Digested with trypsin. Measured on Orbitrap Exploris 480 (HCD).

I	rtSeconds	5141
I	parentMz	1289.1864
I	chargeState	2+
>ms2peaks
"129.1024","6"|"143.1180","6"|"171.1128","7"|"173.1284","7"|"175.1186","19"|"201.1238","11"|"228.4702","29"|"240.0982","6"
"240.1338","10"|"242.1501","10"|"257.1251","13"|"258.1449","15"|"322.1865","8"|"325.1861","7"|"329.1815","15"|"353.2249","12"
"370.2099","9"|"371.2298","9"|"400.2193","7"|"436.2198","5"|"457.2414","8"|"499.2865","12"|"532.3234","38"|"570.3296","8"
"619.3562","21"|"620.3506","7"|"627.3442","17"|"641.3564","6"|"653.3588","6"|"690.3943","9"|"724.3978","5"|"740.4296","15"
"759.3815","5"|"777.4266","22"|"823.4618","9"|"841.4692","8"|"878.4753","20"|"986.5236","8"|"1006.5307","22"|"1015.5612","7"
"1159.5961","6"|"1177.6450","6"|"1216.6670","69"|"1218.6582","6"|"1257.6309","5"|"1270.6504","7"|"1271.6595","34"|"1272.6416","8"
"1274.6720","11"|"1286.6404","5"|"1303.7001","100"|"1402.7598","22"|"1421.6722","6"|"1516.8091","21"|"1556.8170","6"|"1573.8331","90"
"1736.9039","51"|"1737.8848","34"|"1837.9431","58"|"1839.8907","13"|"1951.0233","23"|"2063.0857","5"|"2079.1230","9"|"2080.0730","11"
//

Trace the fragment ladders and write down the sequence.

In neutral form, the 2+ precursor at m/z 1289.1864 has a mass of 2576.358 Da.

Start at 19.018 (water plus a proton) and follow the y series from the C-terminus:
y1 175.1186: +156.1008 = R
y2 322.1865: +147.0679 = F
y4 532.3234: +210.1369 = a gap, perhaps L/I + P
y5 619.3562: +87.0328 = S
y6 690.3943: +71.0381 = A
y7 777.4266: +87.0323 = S
y8 878.4753: +101.0487 = T
y9 1006.5307: +128.0554 = Q
y11 1216.6670: +210.1363 = a gap, perhaps L/I + P
y12 1303.7001: +87.0331 = S
y13 1402.7598: +99.0597 = V
y14 1516.8091: +114.0493 = N
y15 1573.8331: +57.0240 = G
y16 1736.9039: +163.0708 = Y
y17 1837.9431: +101.0392 = T
y18 1951.0233: +113.0802 = L/I
Difference between MH+ and the last y ion: 626.34 = a stretch of undetermined residues

We read the b series from the N-terminus, starting from a proton (1.007):
b2 171.1128: +170.1055 = a gap, perhaps A + V, or G + L/I
b3 258.1449: +87.0321 = S
b4 371.2298: +113.0849 = L/I
b5 499.2865: +128.0567 = Q
b6 627.3442: +128.0577 = Q
b7 740.4296: +113.0854 = L/I
b8 841.4692: +101.0396 = T
b ion 1274.6720: +433.2028 = a stretch of undetermined residues

That gives <170.1055>SLQQLTYGNVS<210.1363>QTSAS<210.1369>FR; these steps do not settle the rest. Read L as L or I.

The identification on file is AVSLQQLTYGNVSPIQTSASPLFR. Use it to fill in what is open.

The gap of 170.1055 is AV, calculated 170.106.
The gap of 210.1363 is PI, calculated 210.137.
The gap of 210.1369 is PL, calculated 210.137.
The whole peptide comes to 2576.360 Da, against 2576.358 measured.

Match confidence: 99%
Fragment annotation: a2 = 143.1180; b2 = 171.1128; internal SL-CO = 173.1284; y1 = 175.1186; internal SL = 201.1238; b3-H2O = 240.1338; internal LQ = 242.1501; internal QQ = 257.1251; b3 = 258.1449; y2 = 322.1865; internal SLQ = 329.1815; internal LQQ = 370.2099; b4 = 371.2298; internal SLQQ = 457.2414; b5 = 499.2865; y4 = 532.3234; y5 = 619.3562; b6 = 627.3442; y6 = 690.3943; b7 = 740.4296; y7 = 777.4266; b8-H2O = 823.4618; b8 = 841.4692; y8 = 878.4753; b9-H2O = 986.5236; y9 = 1006.5307; y11 = 1216.6670; b12 = 1274.6720; y12 = 1303.7001; y13 = 1402.7598; y14 = 1516.8091; y15-NH3 = 1556.8170; y15 = 1573.8331; y16 = 1736.9039; y17 = 1837.9431; y18 = 1951.0233